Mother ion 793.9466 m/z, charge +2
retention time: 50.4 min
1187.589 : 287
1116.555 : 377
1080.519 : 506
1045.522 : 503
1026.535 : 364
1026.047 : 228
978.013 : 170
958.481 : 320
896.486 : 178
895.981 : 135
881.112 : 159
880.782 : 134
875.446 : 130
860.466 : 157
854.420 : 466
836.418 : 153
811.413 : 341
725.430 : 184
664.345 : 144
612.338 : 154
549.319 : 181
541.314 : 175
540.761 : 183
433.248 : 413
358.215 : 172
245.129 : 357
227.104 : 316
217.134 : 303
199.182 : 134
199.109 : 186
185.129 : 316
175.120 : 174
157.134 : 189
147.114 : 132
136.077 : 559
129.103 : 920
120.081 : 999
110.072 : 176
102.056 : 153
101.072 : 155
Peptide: ALLQADLLASGTPFLG
How sure: 90%
Precursor mass error: +4.5 ppm; Backbone bonds with an ion: 4 of 15; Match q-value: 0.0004; Measured neutral mass: 1585.879 Da
Marked peaks:
1187.589 : 287 [?]
1116.555 : 377 [?]
1080.519 : 506 [?]
1045.522 : 503 [?]
1026.535 : 364 [?]
1026.047 : 228 [?]
978.013 : 170 [?]
958.481 : 320 [?]
896.486 : 178 [?]
895.981 : 135 [?]
881.112 : 159 [?]
880.782 : 134 [?]
875.446 : 130 [?]
860.466 : 157 [?]
854.420 : 466 [?]
836.418 : 153 [?]
811.413 : 341 [?]
725.430 : 184 [b7]
664.345 : 144 [?]
612.338 : 154 [b6]
549.319 : 181 [?]
541.314 : 175 [?]
540.761 : 183 [?]
433.248 : 413 [y4]
358.215 : 172 [?]
245.129 : 357 [?]
227.104 : 316 [?]
217.134 : 303 [?]
199.182 : 134 [?]
199.109 : 186 [?]
185.129 : 316 [b2]
175.120 : 174 [?]
157.134 : 189 [a2]
147.114 : 132 [?]
136.077 : 559 [?]
129.103 : 920 [?]
120.081 : 999 [immonium F]
110.072 : 176 [?]
102.056 : 153 [?]
101.072 : 155 [immonium Q]

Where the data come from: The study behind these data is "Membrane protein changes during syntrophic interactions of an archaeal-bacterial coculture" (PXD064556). The study's record names Nitratidesulfovibrio vulgaris str. Hildenborough and Methanococcus maripaludis S2. Recorded for this sample: material: whole cells; medium: CCMA medium, anaerobic, 37 °C; time: stationary phase. Protease for the digest: trypsin. Acquisition details: instrument Orbitrap Exploris 480, fragmentation HCD.